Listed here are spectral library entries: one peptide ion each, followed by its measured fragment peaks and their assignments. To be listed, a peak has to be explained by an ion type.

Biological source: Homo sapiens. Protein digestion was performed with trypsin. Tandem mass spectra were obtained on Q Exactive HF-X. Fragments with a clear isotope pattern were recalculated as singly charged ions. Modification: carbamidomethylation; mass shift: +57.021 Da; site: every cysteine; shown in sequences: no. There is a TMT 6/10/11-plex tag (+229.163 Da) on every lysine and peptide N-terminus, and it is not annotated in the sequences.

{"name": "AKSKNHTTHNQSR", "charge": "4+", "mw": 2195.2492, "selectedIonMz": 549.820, "mass": [110.071,112.087,175.119,230.170,504.253,641.312,742.361,843.409,1188.803,1216.800,1325.863,1353.859,2005.112,2196.259], "relInt": [160,62,177,174,115,173,150,79,60,112,341,184,74,999], "annotation": ["immonium H","immonium R-NH3","y1","intact tag","y4","y5","y6","y7","a5","b5","a6","b6","b12-NH3","p"]}
ID confidence: near certain, 99%